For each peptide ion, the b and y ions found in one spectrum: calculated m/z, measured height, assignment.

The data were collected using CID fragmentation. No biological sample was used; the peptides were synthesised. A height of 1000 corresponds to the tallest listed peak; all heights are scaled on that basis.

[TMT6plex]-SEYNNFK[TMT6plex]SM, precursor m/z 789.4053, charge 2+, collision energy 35
317.202 = 80 = b1
428.233 = 60 = y5 2+
446.245 = 200 = b2
485.255 = 10 = y6 2+
594.348 = 200 = y3
609.308 = 120 = b3
671.364 = 1000 = b7 2+
714.880 = 720 = b8 2+
723.351 = 560 = b4
741.417 = 200 = y4
837.394 = 150 = b5
855.460 = 150 = y5
969.503 = 190 = y6
984.462 = 150 = b6
1132.566 = 310 = y7
1261.608 = 120 = y8

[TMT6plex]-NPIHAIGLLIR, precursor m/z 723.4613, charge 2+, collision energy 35
288.203 = 539 = y2
344.213 = 539 = b1
378.261 = 58 = y7 2+
381.727 = 96 = b5 2+
401.287 = 38 = y3
438.269 = 58 = b6 2+
441.266 = 77 = b2
446.790 = 96 = y8 2+
466.779 = 365 = b7 2+
514.371 = 77 = y4
523.321 = 250 = b8 2+
551.858 = 58 = y10 2+
554.350 = 212 = b3
571.393 = 135 = y5
579.863 = 173 = b9 2+
636.406 = 115 = b10 2+
684.477 = 173 = y6
691.409 = 481 = b4
755.514 = 173 = y7
762.446 = 154 = b5
875.530 = 135 = b6
892.573 = 269 = y8
932.552 = 135 = b7
1005.657 = 135 = y9
1045.636 = 135 = b8
1102.709 = 1000 = y10
1158.720 = 539 = b9
1271.804 = 192 = b10

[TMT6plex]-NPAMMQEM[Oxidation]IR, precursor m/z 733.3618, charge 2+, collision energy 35
288.203 = 40 = y2
344.213 = 1000 = b1
435.238 = 110 = y3
441.266 = 70 = b2
512.303 = 170 = b3
513.232 = 80 = y8 2+
564.281 = 90 = y4
643.344 = 390 = b4
692.340 = 320 = y5
774.384 = 250 = b5
823.380 = 170 = y6
902.443 = 230 = b6
954.421 = 110 = y7
1025.458 = 30 = y8
1031.485 = 290 = b7
1122.510 = 860 = y9
1178.521 = 50 = b8
1291.605 = 140 = b9

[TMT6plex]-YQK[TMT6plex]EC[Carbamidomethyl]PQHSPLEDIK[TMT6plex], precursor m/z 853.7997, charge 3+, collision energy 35
376.276 = 120 = y1
393.234 = 30 = b1
439.779 = 20 = b3 2+
472.287 = 20 = y6 2+
489.360 = 420 = y2
504.300 = 60 = b4 2+
521.292 = 20 = b2
584.332 = 140 = y8 2+
604.387 = 110 = y3
632.842 = 30 = b6 2+
696.871 = 310 = b7 2+
733.429 = 70 = y4
765.400 = 530 = b8 2+
776.903 = 60 = y11 2+
808.916 = 1000 = b9 2+
841.424 = 30 = y12 2+
846.513 = 10 = y5
878.550 = 20 = b3
913.985 = 40 = b11 2+
943.566 = 710 = y6
978.506 = 140 = b12 2+
1007.593 = 90 = b4
1020.053 = 20 = y13 2+
1030.598 = 310 = y7
1036.020 = 540 = b13 2+
1084.083 = 60 = y14 2+
1092.562 = 70 = b14 2+
1167.657 = 190 = y8
1392.735 = 90 = b7
1529.793 = 20 = b8
1552.799 = 20 = y11
1616.826 = 20 = b9

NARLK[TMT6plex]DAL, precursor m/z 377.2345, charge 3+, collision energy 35
132.102 = 130 = y1
186.087 = 40 = b2
203.139 = 70 = y2
318.166 = 50 = y3
338.216 = 10 = y4 2+
342.188 = 50 = b3
394.758 = 100 = y5 2+
406.769 = 260 = b5 2+
455.272 = 90 = b4
464.282 = 360 = b6 2+
472.808 = 440 = y6 2+
499.801 = 1000 = b7 2+
508.327 = 170 = y7 2+

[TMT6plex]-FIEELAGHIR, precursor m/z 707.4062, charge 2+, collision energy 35
288.203 = 54 = y2
377.239 = 764 = b1
398.227 = 11 = y7 2+
425.262 = 86 = y3
462.749 = 151 = y8 2+
482.283 = 215 = y4
490.323 = 419 = b2
519.291 = 21 = y9 2+
553.320 = 323 = y5
563.808 = 602 = b8 2+
619.365 = 753 = b3
620.350 = 516 = b9 2+
666.405 = 860 = y6
748.408 = 882 = b4
795.447 = 720 = y7
861.492 = 516 = b5
924.490 = 807 = y8
932.529 = 570 = b6
989.551 = 989 = b7
1037.574 = 1000 = y9
1126.609 = 398 = b8
1239.693 = 355 = b9

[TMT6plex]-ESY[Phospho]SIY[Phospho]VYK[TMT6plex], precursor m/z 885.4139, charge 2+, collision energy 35
359.213 = 560 = b1
376.276 = 860 = y1
446.245 = 180 = b2
539.339 = 1000 = y2
638.407 = 670 = y3
689.274 = 310 = b3
706.311 = 30 = y8 2+
776.307 = 260 = b4
889.391 = 130 = b5
994.521 = 300 = y5
1081.553 = 830 = y6
1132.420 = 510 = b6
1231.489 = 440 = b7
1324.583 = 100 = y7
1394.552 = 430 = b8
1411.615 = 350 = y8

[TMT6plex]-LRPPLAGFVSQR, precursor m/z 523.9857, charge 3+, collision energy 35
175.119 = 150 = y1
250.181 = 60 = b2 2+
298.708 = 10 = b3 2+
303.178 = 40 = y2
318.677 = 10 = y5 2+
343.254 = 70 = b1
347.188 = 30 = y6 2+
382.706 = 10 = y7 2+
390.210 = 510 = y3
403.776 = 90 = b5 2+
439.248 = 110 = y8 2+
467.805 = 170 = b7 2+
487.775 = 60 = y9 2+
489.278 = 260 = y4
499.355 = 160 = b2
536.301 = 270 = y10 2+
541.340 = 790 = b8 2+
590.874 = 1000 = b9 2+
614.352 = 50 = y11 2+
634.390 = 720 = b10 2+
636.346 = 170 = y5
693.461 = 520 = b4
698.419 = 650 = b11 2+
764.405 = 620 = y7
806.545 = 20 = b5
877.489 = 80 = y8
934.604 = 40 = b7
974.542 = 40 = y9
1071.595 = 130 = y10
1081.672 = 70 = b8
1267.772 = 20 = b10